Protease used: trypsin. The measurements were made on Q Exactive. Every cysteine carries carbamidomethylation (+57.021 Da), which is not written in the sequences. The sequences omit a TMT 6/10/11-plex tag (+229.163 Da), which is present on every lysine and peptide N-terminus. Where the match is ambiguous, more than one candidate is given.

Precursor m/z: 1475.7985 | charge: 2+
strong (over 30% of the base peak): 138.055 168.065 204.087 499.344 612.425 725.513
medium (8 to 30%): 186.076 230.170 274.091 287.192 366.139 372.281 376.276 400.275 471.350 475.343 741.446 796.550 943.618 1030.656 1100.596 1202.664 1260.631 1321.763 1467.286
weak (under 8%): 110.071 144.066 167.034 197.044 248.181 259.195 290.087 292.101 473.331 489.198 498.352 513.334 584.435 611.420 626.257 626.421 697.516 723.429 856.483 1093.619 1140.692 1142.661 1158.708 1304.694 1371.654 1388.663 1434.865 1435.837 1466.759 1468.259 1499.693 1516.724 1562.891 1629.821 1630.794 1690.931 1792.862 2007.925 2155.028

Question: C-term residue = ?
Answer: Lysine, written K.

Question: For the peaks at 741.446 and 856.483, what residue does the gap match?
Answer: Between the peaks lies a gap of 115.037, matching aspartate (D), for which the residue mass is 115.027.

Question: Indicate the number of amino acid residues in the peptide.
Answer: It has 21 residues.

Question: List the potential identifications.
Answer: GLVLIAFSQYLQQCPFDEHVK - 0.99

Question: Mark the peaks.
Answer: H immonium 110.07 | whole tag 230.17 | a1 259.20 | b1 287.19 | a2 372.28 | y1 376.28 | b2 400.28 | a3 471.35 | y2 475.34 | internal PFDE 489.20 | b3 499.34 | a4 584.44 | b4 612.43 | internal PFDEH 626.26 | a5 697.52 | y4-H2O 723.43 | b5 725.51 | y4 741.45 | b6 796.55 | y5 856.48 | b7 943.62 | b8 1030.66 | y7 1100.60 | b9-H2O 1140.69 | b9 1158.71 | y8 1260.63 | b10 1321.76 | y9-NH3 1371.65 | y9 1388.66 | b11 1434.87 | parent-NH3(2+) 1467.29 | y10-NH3 1499.69 | y10 1516.72 | b12 1562.89 | y11 1629.82 | y12 1792.86 | y15 2155.03